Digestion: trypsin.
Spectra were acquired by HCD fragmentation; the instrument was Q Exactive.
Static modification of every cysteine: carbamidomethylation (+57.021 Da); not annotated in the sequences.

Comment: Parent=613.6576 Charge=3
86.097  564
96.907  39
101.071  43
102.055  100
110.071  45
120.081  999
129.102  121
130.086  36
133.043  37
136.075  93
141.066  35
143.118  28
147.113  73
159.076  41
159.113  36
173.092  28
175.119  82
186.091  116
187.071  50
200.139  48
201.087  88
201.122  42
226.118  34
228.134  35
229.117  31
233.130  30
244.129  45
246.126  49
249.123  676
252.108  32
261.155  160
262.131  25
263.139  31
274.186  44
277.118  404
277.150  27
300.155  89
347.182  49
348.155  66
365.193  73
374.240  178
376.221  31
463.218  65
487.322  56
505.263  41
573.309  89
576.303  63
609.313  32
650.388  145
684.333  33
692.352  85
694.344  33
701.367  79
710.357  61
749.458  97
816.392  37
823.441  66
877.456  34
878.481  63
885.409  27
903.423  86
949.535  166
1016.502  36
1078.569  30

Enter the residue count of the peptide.
It has 16 residues.

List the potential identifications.
HNLPFTLLSDQGNQVR - 0.99

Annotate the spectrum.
{"86.097": "immonium L/I", "101.071": "immonium Q", "110.071": "immonium H", "120.081": "immonium F", "175.119": "y1", "200.139": "int(NL-CO)", "201.122": "int(LS)", "228.134": "int(NL)", "249.123": "int(FT)", "252.108": "b2", "274.186": "y2", "347.182": "b3-H2O", "365.193": "b3", "573.309": "y5", "609.313": "b5", "684.333": "y6-NH3", "692.352": "b6-H2O", "701.367": "y6", "710.357": "b6", "816.392": "y7", "823.441": "b7", "885.409": "y8-H2O", "903.423": "y8", "1016.502": "y9"}
Further peaks fit a co-eluting peptide: FEAEVYILNK (2+, m/z 613.33): y1 147.113, y2 261.155, b2 277.118, b3 348.155, y3 374.240, y4 487.322, y5 650.388, y6 749.458, y8 949.535, y9 1078.569